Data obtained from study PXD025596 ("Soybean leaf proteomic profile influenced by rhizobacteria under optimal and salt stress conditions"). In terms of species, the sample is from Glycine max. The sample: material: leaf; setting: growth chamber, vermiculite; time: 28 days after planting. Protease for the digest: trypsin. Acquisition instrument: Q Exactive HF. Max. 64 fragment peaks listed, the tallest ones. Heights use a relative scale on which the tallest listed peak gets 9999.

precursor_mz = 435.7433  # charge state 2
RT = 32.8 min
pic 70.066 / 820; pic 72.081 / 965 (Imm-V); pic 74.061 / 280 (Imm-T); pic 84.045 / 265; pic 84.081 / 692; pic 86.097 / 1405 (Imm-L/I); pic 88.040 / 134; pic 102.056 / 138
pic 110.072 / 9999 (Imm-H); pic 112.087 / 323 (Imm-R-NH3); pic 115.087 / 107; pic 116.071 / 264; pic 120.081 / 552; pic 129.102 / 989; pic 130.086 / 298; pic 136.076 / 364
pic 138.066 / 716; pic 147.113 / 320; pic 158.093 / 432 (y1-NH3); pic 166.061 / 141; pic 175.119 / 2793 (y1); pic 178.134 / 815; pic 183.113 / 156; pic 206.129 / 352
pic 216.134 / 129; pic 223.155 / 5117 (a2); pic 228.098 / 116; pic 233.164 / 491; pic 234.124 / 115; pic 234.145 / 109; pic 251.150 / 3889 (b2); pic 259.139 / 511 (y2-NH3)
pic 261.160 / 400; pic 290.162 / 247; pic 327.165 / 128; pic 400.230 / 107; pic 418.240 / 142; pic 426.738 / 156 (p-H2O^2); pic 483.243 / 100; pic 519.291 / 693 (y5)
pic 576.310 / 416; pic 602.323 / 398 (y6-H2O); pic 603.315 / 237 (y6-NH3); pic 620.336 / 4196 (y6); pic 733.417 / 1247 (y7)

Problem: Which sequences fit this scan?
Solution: HLTGSVTR - secure, 98%

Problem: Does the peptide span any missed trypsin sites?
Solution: No site was missed.

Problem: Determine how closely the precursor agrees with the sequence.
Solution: Theoretical m/z 435.7432; mass error +0.2 ppm.

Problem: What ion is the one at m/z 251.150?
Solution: At m/z 251.150 the ion is b2, which denotes the first 2 residues (HL), charge 1+.

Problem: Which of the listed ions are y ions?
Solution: y1, y5, y6 and y7.